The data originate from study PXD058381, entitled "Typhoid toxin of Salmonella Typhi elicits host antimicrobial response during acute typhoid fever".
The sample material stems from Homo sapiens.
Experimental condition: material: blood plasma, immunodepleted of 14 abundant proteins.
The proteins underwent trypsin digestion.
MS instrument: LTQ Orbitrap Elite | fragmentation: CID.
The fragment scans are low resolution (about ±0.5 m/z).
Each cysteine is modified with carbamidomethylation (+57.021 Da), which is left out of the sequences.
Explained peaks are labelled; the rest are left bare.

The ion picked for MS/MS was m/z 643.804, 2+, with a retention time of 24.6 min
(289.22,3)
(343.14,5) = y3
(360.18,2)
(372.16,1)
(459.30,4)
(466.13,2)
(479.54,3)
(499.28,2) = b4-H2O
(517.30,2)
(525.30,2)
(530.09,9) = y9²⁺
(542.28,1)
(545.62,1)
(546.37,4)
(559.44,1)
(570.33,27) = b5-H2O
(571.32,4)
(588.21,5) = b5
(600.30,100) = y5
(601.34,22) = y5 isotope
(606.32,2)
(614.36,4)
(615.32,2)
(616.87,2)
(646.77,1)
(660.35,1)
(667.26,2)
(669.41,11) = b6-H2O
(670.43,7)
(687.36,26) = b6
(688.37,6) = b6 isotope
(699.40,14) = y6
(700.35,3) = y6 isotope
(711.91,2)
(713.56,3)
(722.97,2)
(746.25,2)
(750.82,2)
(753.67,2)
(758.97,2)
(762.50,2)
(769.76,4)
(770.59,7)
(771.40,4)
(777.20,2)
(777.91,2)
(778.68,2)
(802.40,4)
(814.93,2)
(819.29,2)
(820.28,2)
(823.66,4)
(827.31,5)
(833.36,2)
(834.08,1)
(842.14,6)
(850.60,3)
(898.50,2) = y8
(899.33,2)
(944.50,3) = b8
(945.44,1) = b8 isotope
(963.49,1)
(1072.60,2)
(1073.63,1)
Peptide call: EVCQAVPCPAR
Estimated confidence: 0.90
Modifications: only the fixed ones; Formula: C52H87N17O17S2; Monoisotopic mass: 1285.5907 Da; Intensity explained: 65%; Backbone bonds with an ion: 5 of 10; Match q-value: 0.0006; Protein: A disintegrin and metalloproteinase with thrombospondin motifs 13 (ADAMTS13, Q76LX8); Location: 944-954; Taxon: Homo sapiens; Measured neutral mass: 1285.593 Da; Residues whose order the peaks leave open: E1-V2, Q4-A5, P7-C8, P9-R11